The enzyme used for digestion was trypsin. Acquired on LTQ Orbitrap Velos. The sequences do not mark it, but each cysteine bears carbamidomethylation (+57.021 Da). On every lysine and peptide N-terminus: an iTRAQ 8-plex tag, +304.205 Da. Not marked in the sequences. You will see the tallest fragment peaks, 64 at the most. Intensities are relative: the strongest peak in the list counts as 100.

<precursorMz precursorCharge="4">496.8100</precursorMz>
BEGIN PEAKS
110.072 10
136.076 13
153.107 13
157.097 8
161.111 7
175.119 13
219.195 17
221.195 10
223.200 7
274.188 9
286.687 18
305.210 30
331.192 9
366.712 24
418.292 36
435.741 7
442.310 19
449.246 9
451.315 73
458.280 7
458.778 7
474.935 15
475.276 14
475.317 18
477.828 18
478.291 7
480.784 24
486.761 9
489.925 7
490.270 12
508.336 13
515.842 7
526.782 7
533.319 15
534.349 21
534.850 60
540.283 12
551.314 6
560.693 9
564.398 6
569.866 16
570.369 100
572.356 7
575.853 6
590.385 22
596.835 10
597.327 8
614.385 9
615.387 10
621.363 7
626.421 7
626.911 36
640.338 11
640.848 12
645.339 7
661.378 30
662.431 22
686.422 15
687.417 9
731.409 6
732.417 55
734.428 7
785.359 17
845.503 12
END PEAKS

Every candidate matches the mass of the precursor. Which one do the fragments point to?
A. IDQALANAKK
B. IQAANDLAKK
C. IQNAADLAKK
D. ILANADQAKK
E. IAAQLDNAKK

A, IDQALANAKK.

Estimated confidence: secure, 99%
Peak annotations: y1 +K 451.32 | y2(2+) +K 442.31 | y3(2+) +A 477.83 | y4(2+) +N 534.85 | y5(2+) +A 570.37 | y6(2+) +L 626.91 | y7(2+) +A 662.43 | b1 +I 418.29 | b2 +D 533.32 | b3 +Q 661.38 | b4 +A 732.42 | b5 +L 845.50 | cleaved tag 305.21